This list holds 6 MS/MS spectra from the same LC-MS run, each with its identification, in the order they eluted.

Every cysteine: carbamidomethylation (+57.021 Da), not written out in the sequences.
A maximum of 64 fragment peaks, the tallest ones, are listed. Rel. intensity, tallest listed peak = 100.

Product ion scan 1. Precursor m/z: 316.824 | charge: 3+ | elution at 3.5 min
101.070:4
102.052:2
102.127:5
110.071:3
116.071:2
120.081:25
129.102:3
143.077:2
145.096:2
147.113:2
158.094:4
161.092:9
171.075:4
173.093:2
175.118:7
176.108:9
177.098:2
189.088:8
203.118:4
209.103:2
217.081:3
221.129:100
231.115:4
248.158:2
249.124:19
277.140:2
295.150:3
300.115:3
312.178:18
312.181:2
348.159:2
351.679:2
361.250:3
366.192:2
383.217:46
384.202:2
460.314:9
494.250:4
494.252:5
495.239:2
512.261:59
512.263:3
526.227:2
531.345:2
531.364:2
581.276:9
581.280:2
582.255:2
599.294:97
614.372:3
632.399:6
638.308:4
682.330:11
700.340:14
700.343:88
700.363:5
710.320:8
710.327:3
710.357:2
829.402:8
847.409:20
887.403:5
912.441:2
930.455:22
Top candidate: TFTSEAHR
Probability: 99%
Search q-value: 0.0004
Stretches of unproven order: none
Marked peaks:
* 175.12 = y1 +R
* 312.18 = y2 +H
* 383.22 = y3 +A
* 512.26 = y4 +E
* 599.29 = y5 +S
* 700.34 = y6 +T
* 847.41 = y7 +F
* 249.12 = b2 +TF
* 158.09 = y1-NH3
* 295.15 = y2-NH3
* 366.19 = y3-NH3
* 494.25 = y4-H2O
* 495.24 = y4-NH3
* 581.28 = y5-H2O
* 682.33 = y6-H2O
* 829.40 = y7-H2O
* 231.12 = b2-H2O
* 221.13 = a2
* 161.09 = internal-TS-CO
* 189.09 = internal-TS
* 209.10 = internal-AH
* 217.08 = internal-SE
* 110.07 = imm(H)
* 120.08 = imm(F)

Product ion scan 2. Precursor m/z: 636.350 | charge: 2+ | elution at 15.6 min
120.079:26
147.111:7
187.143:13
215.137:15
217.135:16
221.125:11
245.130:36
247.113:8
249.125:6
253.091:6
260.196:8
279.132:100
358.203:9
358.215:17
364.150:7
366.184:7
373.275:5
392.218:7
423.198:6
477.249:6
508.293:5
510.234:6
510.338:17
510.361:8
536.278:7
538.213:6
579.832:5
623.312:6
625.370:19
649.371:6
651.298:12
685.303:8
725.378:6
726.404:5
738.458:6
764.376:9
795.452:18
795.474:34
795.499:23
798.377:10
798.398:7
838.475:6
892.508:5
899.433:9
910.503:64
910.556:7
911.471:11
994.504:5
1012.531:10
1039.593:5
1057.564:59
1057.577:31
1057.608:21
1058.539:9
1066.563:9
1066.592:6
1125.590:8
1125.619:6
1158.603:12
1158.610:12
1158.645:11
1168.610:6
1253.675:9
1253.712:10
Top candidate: LTFDGIDHLLK
Probability: 99%
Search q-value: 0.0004
Stretches of unproven order: none
Marked peaks:
* 147.11 = y1 +K
* 260.20 = y2 +L
* 373.28 = y3 +L
* 510.34 = y4 +H
* 625.37 = y5 +D
* 738.46 = y6 +I
* 795.47 = y7 +G
* 910.50 = y8 +D
* 1057.56 = y9 +F
* 1158.61 = y10 +T
* 215.14 = b2 +LT
* 899.43 = b8
* 1125.59 = b10 +LL
* 994.50 = b9-H2O
* 187.14 = a2
* 364.15 = internal-TFD
* 423.20 = internal-GIDH
* 120.08 = imm(F)

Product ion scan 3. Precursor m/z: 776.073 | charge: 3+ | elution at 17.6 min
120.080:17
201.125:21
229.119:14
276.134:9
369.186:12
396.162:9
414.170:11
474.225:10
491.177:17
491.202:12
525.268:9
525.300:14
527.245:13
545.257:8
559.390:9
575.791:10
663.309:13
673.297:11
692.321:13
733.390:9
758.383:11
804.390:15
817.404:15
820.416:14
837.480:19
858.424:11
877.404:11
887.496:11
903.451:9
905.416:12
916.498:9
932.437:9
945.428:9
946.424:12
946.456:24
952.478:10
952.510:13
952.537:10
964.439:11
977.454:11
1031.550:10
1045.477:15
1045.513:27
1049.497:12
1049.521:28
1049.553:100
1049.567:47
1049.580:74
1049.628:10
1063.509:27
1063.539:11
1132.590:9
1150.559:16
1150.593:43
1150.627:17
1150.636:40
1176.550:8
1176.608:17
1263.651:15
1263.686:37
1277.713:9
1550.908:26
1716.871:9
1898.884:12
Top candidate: IDSASAFQGSVITPDYDSLLVK
Probability: 99%
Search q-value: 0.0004
Stretches of unproven order: I1-D2, S3-S5, Q8-G9, Y16-D17, S18-K22
Marked peaks:
* 559.39 = y5
* 837.48 = y7 +YD
* 952.51 = y8 +D
* 1049.55 = y9 +P
* 1150.59 = y10 +T
* 1263.69 = y11 +I
* 229.12 = b2 +ID
* 474.23 = b5 +SAS
* 545.26 = b6 +A
* 692.32 = b7 +F
* 877.40 = b9 +QG
* 964.44 = b10 +S
* 1063.51 = b11 +V
* 1176.61 = b12 +I
* 1031.55 = y9-H2O
* 1132.59 = y10-H2O
* 527.25 = b6-H2O
* 946.42 = b10-H2O
* 1045.48 = b11-H2O
* 201.13 = a2
* 491.18 = internal-PDYD
* 120.08 = imm(F)

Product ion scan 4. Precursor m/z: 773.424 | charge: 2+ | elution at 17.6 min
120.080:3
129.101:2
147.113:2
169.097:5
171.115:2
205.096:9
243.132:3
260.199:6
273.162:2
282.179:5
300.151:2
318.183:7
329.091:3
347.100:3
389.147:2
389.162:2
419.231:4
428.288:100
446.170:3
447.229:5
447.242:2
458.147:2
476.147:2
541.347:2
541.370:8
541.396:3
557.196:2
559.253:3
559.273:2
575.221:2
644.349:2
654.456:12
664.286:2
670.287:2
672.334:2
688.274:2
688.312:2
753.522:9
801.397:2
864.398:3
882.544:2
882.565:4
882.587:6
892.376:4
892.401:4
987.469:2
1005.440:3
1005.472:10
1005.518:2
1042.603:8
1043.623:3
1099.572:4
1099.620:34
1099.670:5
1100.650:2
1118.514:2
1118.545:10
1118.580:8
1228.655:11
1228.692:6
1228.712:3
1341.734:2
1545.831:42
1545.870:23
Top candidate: FGLEGCEVLIPAIK
Probability: 99%
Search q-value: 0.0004
Stretches of unproven order: F1-G2, P11-A12
Marked peaks:
* 147.11 = y1 +K
* 260.20 = y2 +I
* 428.29 = y4 +PA
* 541.37 = y5 +I
* 654.46 = y6 +L
* 753.52 = y7 +V
* 882.57 = y8 +E
* 1042.60 = y9 +C
* 1099.62 = y10 +G
* 1228.66 = y11 +E
* 1341.73 = y12 +L
* 205.10 = b2 +FG
* 318.18 = b3 +L
* 447.23 = b4 +E
* 664.29 = b6 +GC
* 892.38 = b8 +EV
* 1005.47 = b9 +L
* 1118.55 = b10 +I
* 129.10 = y1-H2O
* 987.47 = b9-H2O
* 419.23 = a4
* 864.40 = a8
* 1545.83 = precursor
* 169.10 = internal-PA
* 243.13 = internal-LE
* 329.09 = internal-EGC-H2O
* 347.10 = internal-EGC
* 389.15 = internal-CEV
* 446.17 = internal-GCEV
* 476.15 = internal-EGCE
* 120.08 = imm(F)

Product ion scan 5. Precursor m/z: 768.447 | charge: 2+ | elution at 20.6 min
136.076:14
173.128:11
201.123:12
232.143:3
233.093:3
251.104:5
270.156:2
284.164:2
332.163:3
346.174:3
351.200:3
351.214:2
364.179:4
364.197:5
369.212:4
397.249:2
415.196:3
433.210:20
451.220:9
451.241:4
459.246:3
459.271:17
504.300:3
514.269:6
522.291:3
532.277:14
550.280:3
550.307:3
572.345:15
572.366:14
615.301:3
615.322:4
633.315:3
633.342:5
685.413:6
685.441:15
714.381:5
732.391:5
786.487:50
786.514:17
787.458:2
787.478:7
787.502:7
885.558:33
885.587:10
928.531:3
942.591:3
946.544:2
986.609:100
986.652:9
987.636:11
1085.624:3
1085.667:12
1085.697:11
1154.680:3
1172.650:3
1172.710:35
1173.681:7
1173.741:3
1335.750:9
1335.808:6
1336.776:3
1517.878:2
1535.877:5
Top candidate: SLYSVTVTLINLGR
Probability: 99%
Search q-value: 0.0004
Stretches of unproven order: S1-L2, N11-L12, G13-R14
Marked peaks:
* 232.14 = y2 +GR
* 459.27 = y4 +NL
* 572.35 = y5 +I
* 685.44 = y6 +L
* 786.49 = y7 +T
* 885.56 = y8 +V
* 986.61 = y9 +T
* 1085.67 = y10 +V
* 1172.71 = y11 +S
* 1335.75 = y12 +Y
* 201.12 = b2 +SL
* 451.22 = b4 +YS
* 550.28 = b5 +V
* 1154.68 = y11-H2O
* 346.17 = b3-H2O
* 433.21 = b4-H2O
* 532.28 = b5-H2O
* 633.32 = b6-H2O
* 732.39 = b7-H2O
* 173.13 = a2
* 522.29 = a5
* 1535.88 = precursor
* 233.09 = internal-YS-H2O
* 251.10 = internal-YS
* 136.08 = imm(Y)

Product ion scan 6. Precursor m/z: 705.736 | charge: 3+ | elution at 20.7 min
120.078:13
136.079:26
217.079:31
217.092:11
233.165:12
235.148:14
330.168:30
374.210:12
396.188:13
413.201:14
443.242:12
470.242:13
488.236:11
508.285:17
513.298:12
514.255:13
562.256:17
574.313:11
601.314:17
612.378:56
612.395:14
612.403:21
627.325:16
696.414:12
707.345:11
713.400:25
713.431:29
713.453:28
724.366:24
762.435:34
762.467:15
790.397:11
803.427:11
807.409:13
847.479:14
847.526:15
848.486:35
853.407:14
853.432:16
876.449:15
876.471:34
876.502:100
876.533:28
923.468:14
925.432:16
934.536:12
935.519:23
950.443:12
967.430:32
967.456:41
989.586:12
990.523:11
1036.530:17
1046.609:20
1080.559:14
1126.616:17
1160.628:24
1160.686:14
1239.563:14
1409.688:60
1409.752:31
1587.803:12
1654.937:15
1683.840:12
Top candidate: SEIISALGAINGIYTPLNIR
Probability: 99%
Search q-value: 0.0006
Stretches of unproven order: S1-E2, S5-A6, L7-I10, P16-R20
Marked peaks:
* 612.38 = y5
* 713.43 = y6 +T
* 876.50 = y7 +Y
* 989.59 = y8 +I
* 1046.61 = y9 +G
* 1160.63 = y10 +N
* 217.08 = b2 +SE
* 330.17 = b3 +I
* 443.24 = b4 +I
* 601.31 = b6 +SA
* 1126.62 = b12
* 696.41 = y6-NH3
* 1654.94 = y16-H2O
Probably mixed in: YVFTPVTDLINETDFSVR (3+, m/z 706.04): y4 508.29, y6 724.37, y7 853.41, b9 1036.53, y12 1409.69

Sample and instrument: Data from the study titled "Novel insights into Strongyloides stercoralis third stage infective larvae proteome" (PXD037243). Sample: Strongyloides stercoralis. Digestion of the proteins employed trypsin. Spectra were acquired on TripleTOF 5600.